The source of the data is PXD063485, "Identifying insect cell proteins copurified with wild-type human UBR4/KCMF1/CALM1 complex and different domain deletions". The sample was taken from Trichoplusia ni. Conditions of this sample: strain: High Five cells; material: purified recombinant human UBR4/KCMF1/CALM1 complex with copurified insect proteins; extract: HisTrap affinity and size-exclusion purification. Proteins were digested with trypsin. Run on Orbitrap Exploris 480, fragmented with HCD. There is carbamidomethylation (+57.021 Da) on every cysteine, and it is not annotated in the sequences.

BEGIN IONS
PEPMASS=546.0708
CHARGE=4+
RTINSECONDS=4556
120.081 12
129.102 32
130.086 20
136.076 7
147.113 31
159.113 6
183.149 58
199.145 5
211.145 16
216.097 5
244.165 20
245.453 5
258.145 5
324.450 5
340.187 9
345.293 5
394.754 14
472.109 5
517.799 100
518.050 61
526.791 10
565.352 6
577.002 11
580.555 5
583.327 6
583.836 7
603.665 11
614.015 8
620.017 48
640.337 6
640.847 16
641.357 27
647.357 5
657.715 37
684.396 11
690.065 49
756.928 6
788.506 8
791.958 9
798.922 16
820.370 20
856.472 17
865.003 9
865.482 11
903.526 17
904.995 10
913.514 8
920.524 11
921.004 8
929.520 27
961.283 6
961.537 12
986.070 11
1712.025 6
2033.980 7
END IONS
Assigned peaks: y1 +K (147.113), y7 (788.506), y7^2 (394.754), y8 +D (903.526), y10^2 +LL (565.352), y15^2 (865.003), y15^3 (577.002), y16^2 +E (929.520), y16^3 (620.017), y17^2 +I (986.070), y17^3 (657.715), y18^3 +P (690.065), y18^4 (517.799), b2 +IP (211.145), b9^2 (526.791), b10^2 +L (583.327), b17^2 (961.537), b17^3 (641.357), y1-H2O (129.102), y1-NH3 (130.086), y13-NH3^2 (756.928), y16-NH3^2 (921.004), b8-NH3 (920.524), a2 (183.149), int PIE (340.187), y18^4 iso1 (518.050)
Proposed peptides: {"IPIEAKREDLLDVTRTALK": "99%"}
Modified residues: none | Formula: C96H169N27O30 | Theoretical neutral mass: 2180.2529 Da | Precursor error: +0.6 ppm | Share of listed intensity explained: 72% | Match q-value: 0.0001 | Protein: T-complex protein 1 subunit zeta (LOC113496326, A0A7E5VT10) | Location: 139-157 | Species: Trichoplusia ni | Observed mass: 2180.254 Da | Residues whose order the peaks leave open: A5-D9, V13-A17